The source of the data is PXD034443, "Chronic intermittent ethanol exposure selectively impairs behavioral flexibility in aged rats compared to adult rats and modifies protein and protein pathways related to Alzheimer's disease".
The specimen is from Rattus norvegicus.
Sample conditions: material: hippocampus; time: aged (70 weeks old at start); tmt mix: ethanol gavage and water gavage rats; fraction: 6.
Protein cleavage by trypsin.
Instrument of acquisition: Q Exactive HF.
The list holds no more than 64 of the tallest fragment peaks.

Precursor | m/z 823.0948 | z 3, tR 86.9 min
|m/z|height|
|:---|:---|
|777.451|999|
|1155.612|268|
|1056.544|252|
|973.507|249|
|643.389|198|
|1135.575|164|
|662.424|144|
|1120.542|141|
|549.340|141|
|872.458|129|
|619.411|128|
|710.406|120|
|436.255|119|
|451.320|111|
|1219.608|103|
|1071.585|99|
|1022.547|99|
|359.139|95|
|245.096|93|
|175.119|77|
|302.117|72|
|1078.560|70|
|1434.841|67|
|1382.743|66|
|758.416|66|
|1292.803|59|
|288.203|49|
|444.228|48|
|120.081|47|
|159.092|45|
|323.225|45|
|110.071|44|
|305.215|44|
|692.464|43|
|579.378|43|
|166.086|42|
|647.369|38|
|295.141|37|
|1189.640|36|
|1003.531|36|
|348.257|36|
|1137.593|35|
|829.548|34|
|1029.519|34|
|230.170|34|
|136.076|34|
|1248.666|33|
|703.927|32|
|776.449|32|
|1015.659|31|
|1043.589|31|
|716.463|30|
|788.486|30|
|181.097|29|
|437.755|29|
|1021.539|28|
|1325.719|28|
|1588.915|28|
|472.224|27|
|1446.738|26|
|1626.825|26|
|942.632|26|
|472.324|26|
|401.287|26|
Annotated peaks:
175.119: y1
288.203: y2
401.287: y3
472.324: y4
643.389: y6
758.416: y7
872.458: y8
973.507: y9
1120.542: y10
1219.608: y11
1446.738: y14
436.255: b1
549.340: b2
662.424: b3
777.451: b4
1021.539: b6
1078.560: b7
1135.575: b8
1248.666: b9
1056.544: y10-CH4SO
1155.612: y11-CH4SO
1325.719: y13-CH4SO
1382.743: y14-CH4SO
1626.825: y16-CH4SO
1003.531: b6-H2O
1071.585: b8-CH4SO
245.096: int. PM[Oxidation]
302.117: int. PM[Oxidation]G
359.139: int. PM[Oxidation]GG
472.224: int. PM[Oxidation]GGI
305.215: tag ion
Potential peptides:
#1 [TMTpro]-MLLDPM[Oxidation]GGIVM[Oxidation]TNDGNAILR - 0.99
PTMs: a TMTpro tag on the N-terminus, oxidation on M6 and oxidation on M11
Calculated monoisotopic mass: 2466.2605 Da
Mass error: +0.8 ppm
Intensity explained: 71%
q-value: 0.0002
From protein: T-complex protein 1 subunit gamma (Cct3, Q6P502)
Position in protein: 49-68
Organism: Rattus norvegicus
Observed mass: 2466.263 Da